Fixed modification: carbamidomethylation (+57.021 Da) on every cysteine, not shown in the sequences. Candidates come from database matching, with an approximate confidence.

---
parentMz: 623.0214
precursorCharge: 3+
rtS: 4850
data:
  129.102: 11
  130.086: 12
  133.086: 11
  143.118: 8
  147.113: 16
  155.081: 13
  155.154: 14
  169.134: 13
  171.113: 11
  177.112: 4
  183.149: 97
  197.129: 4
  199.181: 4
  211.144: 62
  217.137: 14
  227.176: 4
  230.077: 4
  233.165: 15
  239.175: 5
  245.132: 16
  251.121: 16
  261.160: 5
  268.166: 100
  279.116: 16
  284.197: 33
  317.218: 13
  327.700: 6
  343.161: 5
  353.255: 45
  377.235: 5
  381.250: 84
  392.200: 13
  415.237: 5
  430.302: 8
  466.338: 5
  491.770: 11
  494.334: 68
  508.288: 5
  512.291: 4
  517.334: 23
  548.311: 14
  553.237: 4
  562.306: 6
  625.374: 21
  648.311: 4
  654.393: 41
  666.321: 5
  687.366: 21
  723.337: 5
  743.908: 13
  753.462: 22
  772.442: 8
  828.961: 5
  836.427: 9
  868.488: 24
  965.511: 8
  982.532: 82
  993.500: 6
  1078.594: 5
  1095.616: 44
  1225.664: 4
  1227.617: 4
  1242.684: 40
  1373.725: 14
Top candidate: (+26.02)-IAGLLMFINDVHSLGLK
ID confidence: strong
Next best: -
Mods: an acetaldehyde adduct on the N-terminus; Theoretical neutral mass: 1866.0437 Da; Precursor mass error: -0.7 ppm; Matched intensity: 91%; From protein: ABC transporter substrate-binding protein (H16_A3660, Q0K5K4); Protein's organism: Cupriavidus necator; Measured neutral mass: 1866.042 Da
Explained peaks: y1 = 147.113; y3 = 317.218; y4 = 430.302; y5 = 517.334; y6 = 654.393; y6²⁺ = 327.700; y7 = 753.462; y7²⁺ = 377.235; y8 = 868.488; y9 = 982.532; y9²⁺ = 491.770; y10 = 1095.616; y10²⁺ = 548.311; y11 = 1242.684; y12 = 1373.725; y12²⁺ = 687.366; y13²⁺ = 743.908; y15²⁺ = 828.961; b2 = 211.144; b3 = 268.166; b4 = 381.250; b5 = 494.334; b6 = 625.374; b7 = 772.442; y1-H2O = 129.102; y1-NH3 = 130.086; y9-NH3 = 965.511; y10-NH3 = 1078.594; y11-NH3 = 1225.664; a2 = 183.149; a4 = 353.255; a5 = 466.338; internal GL-CO = 143.118; internal GL = 171.113; internal LL-CO = 199.181; internal LM-CO = 217.137; internal LL = 227.176; internal ND = 230.077; internal FI-CO = 233.165; internal LM = 245.132; internal MF-CO = 251.121; internal FI = 261.160; internal MF = 279.116; internal GLL = 284.197; internal IND = 343.161; internal LMF = 392.200; internal GLLM = 415.237

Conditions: Sample origin: Cupriavidus necator H16. Experimental condition: strain: H16 (DSM 428); genome: GCA_000009285.2; material: whole cells; setting: chemostat steady state; medium: minimal medium, ammonium limitation (fructose carbon source); dilution rate: 0.20 per hour. Digestion protease: trypsin. These are HCD spectra acquired on Q Exactive HF.